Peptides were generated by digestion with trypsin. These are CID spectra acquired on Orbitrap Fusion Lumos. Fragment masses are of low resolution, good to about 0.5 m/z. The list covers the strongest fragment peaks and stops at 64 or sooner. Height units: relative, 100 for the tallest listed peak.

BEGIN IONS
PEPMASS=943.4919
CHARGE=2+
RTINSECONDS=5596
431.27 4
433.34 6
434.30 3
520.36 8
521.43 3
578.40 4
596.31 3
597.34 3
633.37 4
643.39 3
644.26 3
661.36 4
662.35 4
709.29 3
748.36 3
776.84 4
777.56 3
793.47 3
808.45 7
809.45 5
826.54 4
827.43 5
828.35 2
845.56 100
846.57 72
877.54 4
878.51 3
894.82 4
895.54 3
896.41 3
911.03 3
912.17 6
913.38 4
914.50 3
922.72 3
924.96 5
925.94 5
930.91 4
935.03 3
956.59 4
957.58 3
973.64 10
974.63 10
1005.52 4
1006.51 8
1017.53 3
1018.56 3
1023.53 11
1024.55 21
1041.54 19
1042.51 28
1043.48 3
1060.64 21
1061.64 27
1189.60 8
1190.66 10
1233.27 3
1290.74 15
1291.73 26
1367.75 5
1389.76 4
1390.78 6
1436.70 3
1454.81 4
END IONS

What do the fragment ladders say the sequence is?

The neutral mass of the precursor (m/z 943.4919, 2+) is 1884.969 Da.

y series (read from the C-terminus; start 19.018, water plus a proton):
y2 433.34: +414.32 = possibly G + K(+229.16) (order not shown)
y3 520.36: +87.02 = S
y4 633.37: +113.01 = L/I
y5 748.36: +114.99 = D
y6 845.56: +97.20 = P
y7 973.64: +128.08 = Q
y8 1060.64: +87.00 = S
y9 1189.60: +128.96 = E
y10 1290.74: +101.14 = T
y11 1389.76: +99.02 = V
From the last y ion to the whole peptide (MH+): 496.22 = an unassigned stretch

From a start of one proton (1.007), the b ions read from the N-terminal end:
b 596.31: +595.30 = an unassigned stretch
b 1041.54: +445.23 = an unassigned stretch

These steps get as far as (496.22 Da)VTESQPDLS(414.32 Da), leaving the gaps open. I and L are not distinguished.

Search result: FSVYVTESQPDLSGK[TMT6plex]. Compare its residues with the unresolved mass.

The gap of 496.22 is FSVY, calculated 496.232.
The gap of 414.32 is GK[TMT6plex], calculated 414.279.
Its calculated mass is 1884.967 Da, and the precursor gives 1884.969.

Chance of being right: 0.99
Peak identities:
ion	m/z
y2	433.34
y3	520.36
y3 iso1	521.43
b5-H2O	578.40
b5	596.31
y4	633.37
y5	748.36
b7-H2O	808.45
y6-H2O	827.43
y6-H2O iso1	828.35
y6	845.56
b8-H2O	895.54
y7-NH3	956.59
y7-NH3 iso1	957.58
y7	973.64
b9-H2O	1023.53
b9-NH3	1024.55
b9	1041.54
y8	1060.64
y9	1189.60
y10	1290.74
y11	1389.76
b13-NH3	1436.70